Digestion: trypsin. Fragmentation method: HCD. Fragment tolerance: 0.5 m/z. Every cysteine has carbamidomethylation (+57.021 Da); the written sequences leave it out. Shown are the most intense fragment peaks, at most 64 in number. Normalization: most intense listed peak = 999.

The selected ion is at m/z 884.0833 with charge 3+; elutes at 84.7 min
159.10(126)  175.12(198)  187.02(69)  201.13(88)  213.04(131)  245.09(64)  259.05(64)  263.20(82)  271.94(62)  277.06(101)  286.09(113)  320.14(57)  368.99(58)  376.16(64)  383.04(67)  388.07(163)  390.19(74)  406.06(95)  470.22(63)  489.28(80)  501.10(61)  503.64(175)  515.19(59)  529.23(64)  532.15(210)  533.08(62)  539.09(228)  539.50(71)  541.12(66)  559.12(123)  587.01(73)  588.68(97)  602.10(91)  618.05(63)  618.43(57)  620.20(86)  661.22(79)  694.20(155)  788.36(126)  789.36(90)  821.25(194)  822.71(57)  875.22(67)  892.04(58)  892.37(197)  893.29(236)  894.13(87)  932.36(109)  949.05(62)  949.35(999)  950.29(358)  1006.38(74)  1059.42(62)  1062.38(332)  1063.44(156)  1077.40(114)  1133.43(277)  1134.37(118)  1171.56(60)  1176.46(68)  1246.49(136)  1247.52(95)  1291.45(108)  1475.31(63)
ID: EM(+15.99)ELTSGELAVDILALGACENQDR (99%)
Observed mass: 2649.228 Da
Ion assignments: 175.12 y1, 532.15 y4, 661.22 y5, 821.25 y6, 892.37 y7, 949.35 y8, 1062.38 y9, 1133.43 y10, 1246.49 y11, 822.71 y15++, 277.06 b2, 406.06 b3, 620.20 b5, 893.29 b8, 1006.38 b9, 503.64 b9++, 1077.40 b10, 1176.46 b11, 588.68 b11++, 1291.45 b12, 515.19 y4-NH3, 932.36 y8-NH3, 259.05 b2-H2O, 388.07 b3-H2O, 501.10 b4-H2O, 602.10 b5-H2O, 1059.42 b10-H2O, 533.08 y4 isotope, 894.13 b8 isotope, 950.29 y8 isotope, 1063.44 y9 isotope, 1134.37 y10 isotope, 1247.52 y11 isotope